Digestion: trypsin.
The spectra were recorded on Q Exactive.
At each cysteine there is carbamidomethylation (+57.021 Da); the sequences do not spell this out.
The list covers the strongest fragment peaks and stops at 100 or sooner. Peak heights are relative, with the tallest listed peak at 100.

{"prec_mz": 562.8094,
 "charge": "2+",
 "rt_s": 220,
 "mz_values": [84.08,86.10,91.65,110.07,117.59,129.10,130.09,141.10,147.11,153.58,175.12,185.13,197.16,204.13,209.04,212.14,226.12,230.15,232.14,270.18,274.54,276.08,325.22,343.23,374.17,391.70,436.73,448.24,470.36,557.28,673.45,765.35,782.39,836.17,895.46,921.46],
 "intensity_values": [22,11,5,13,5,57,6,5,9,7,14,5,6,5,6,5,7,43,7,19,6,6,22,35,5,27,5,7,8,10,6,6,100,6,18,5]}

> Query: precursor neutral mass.
Using (m/z − 1.00728) × 2, the mass is 1123.604 Da.

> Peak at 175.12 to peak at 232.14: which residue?
It works out to 57.02, which fits glycine (G) (residue mass 57.02).

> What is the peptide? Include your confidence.
TKLPQTSHGR
Match confidence: 99%

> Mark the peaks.
782.39 is y7, 230.15 is b2, 343.23 is b3, 391.70 is y7^2+, 84.08 is immonium K-NH3, 325.22 is b3-H2O, 895.46 is y8, 175.12 is y1, 110.07 is immonium H, 86.10 is immonium L/I, 557.28 is y5, 232.14 is y2, 226.12 is int PQ, 448.24 is y8^2+, 765.35 is y7-NH3, 212.14 is b2-H2O

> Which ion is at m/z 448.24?
m/z 448.24 represents y8^2+, namely the last 8 residues (LPQTSHGR), charge 2+.

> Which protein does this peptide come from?
Uncharacterized protein (NITMOv2_3097, A0A0K2GEW9), residues 179 to 188.

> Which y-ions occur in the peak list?
y1, y2, y5, y7 and y8.